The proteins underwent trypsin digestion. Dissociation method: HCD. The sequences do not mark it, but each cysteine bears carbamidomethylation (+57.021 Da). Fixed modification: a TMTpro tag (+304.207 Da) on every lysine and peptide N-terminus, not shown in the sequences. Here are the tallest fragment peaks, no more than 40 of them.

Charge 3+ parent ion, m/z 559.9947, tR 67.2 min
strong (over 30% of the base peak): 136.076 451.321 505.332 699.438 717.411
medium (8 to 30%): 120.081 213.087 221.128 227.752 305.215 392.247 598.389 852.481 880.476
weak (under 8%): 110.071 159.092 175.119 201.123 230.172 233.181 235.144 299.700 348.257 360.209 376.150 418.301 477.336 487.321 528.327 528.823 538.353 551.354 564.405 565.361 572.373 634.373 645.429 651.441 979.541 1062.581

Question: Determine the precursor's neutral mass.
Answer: 1676.962 Da, i.e. (m/z − 1.00728) × 3.

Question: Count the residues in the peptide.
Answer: Its length is 9 residues.

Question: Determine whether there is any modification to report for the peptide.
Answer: No reportable modification.

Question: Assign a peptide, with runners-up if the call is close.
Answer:
- SLPDYVTFK, probability 0.99

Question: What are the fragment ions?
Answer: {"y(1) +K": 451.321, "y(2) +F": 598.389, "y(2)(2+)": 299.700, "y(3) +T": 699.438, "b(1) +S": 392.247, "b(2) +L": 505.332, "b(4) +PD": 717.411, "b(5) +Y": 880.476, "b(6) +V": 979.541, "b(2)-H2O": 487.321, "b(7)-H2O": 1062.581, "a(2)": 477.336, "a(5)": 852.481, "internal VT": 201.123, "internal PD": 213.087, "internal PDY": 376.150, "F immonium": 120.081, "Y immonium": 136.076, "intact tag": 305.215}

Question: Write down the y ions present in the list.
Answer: y1, y2 and y3.

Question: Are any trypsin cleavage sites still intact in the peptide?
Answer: None present.

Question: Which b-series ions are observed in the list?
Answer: b1, b2, b4, b5 and b6.

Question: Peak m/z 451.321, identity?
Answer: Assignment for m/z 451.321: y(1), i.e. the last residue (K), charge 1+.